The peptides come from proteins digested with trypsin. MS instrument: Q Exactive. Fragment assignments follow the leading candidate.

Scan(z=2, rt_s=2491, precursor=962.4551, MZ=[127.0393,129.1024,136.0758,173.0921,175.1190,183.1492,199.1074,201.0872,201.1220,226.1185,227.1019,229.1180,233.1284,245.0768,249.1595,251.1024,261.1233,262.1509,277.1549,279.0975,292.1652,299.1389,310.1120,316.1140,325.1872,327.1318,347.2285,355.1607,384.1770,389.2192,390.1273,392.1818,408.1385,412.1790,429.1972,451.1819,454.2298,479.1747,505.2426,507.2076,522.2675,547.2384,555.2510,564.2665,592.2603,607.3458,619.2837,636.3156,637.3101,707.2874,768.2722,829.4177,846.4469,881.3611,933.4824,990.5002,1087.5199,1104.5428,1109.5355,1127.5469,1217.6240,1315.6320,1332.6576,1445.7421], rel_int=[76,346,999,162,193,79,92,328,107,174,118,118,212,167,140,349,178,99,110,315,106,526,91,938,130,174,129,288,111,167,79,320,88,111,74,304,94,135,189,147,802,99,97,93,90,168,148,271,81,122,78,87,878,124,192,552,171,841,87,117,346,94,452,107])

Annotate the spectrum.
175.1190 y1 +R, 262.1509 y2 +S, 522.2675 y4 +PY, 636.3156 y5 +N, 846.4469 y7 +PI, 933.4824 y8 +S, 990.5002 y9 +G, 1104.5428 y10 +N, 1217.6240 y11 +I, 1332.6576 y12 +D, 1445.7421 y13 +L, 201.0872 b2 +AE, 316.1140 b3 +D, 479.1747 b4 +Y, 592.2603 b5 +L, 707.2874 b6 +D, 505.2426 y4-17, 619.2837 y5-17, 829.4177 y7-17, 1087.5199 y10-17, 1315.6320 y12-17, 173.0921 a2, 451.1819 a4, 564.2665 a5, 201.1220 internal-LD-28, 229.1180 internal-LD, 233.1284 internal-PY-28, 245.0768 internal-ED, 249.1595 internal-YL-28, 251.1024 internal-YS, 261.1233 internal-PY, 277.1549 internal-YL, 279.0975 internal-DY, 325.1872 internal-PIN, 390.1273 internal-EDY-18, 392.1818 internal-DYL, 408.1385 internal-EDY, 507.2076 internal-DYLD, 136.0758 Y immonium

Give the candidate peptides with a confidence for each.
AEDYLDINGSPINPYSR - firm

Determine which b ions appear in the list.
b2, b3, b4, b5 and b6.

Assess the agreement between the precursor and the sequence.
Calculation gives m/z 962.4578, hence an error of -2.8 ppm.

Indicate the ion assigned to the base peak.
At m/z 136.0758 the ion is Y immonium, which denotes the immonium ion of tyrosine.

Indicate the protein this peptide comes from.
Vacuolar proton pump subunit B (AA0117_g11192, A0A177D7S5, Alternaria alternata), residues 118 to 134; number of other genes with the same peptide: 1.